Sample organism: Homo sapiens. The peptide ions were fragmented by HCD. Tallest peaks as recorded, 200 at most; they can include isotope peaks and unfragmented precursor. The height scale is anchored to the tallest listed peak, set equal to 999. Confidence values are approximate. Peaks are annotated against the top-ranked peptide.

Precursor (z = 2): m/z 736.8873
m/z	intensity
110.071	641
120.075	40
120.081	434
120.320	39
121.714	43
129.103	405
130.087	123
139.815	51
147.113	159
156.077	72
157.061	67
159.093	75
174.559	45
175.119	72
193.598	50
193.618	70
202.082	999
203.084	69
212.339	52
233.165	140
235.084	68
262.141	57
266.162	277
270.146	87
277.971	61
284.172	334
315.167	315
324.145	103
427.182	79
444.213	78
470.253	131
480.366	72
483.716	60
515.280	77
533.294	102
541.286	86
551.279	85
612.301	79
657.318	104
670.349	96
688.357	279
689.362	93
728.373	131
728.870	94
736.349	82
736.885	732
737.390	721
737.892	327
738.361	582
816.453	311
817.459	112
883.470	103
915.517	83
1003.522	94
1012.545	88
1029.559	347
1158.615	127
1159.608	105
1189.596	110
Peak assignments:
m/z 147.113: y1 +K
m/z 284.172: y2 +H
m/z 470.253: y3 +W
m/z 541.286: y4 +A
m/z 688.357: y5 +F
m/z 816.453: y6 +K
m/z 915.517: y7 +V
m/z 1029.559: y8 +N
m/z 515.280: y8(2+)
m/z 1158.615: y9 +E
m/z 202.082: b2 +SN
m/z 315.167: b3 +L
m/z 444.213: b4 +E
m/z 657.318: b6 +NV
m/z 1003.522: b9 +KFA
m/z 1189.596: b10 +W
m/z 129.103: y1-H2O
m/z 130.087: y1-NH3
m/z 266.162: y2-H2O
m/z 1012.545: y8-NH3
m/z 427.182: b4-NH3
m/z 728.373: parent-NH3(2+)
m/z 736.885: parent(2+)
m/z 324.145: int. WH
m/z 110.071: imm. H
m/z 120.081: imm. F
m/z 159.093: imm. W
m/z 203.084: b2 isotope
m/z 689.362: y5 isotope
m/z 728.870: parent-NH3(2+) isotope
m/z 737.390: parent(2+) isotope
m/z 737.892: parent(2+) 2nd isotope
m/z 817.459: y6 isotope
Candidates, best first:
1. SNLENVKFAWHK [99%]
Mods: none; Monoisotopic mass: 1471.7572 Da; Precursor error: +1.9 ppm; Bonds covered: 10 of 11; From protein: Histamine N-methyltransferase (HNMT, P50135); Residues: 106-117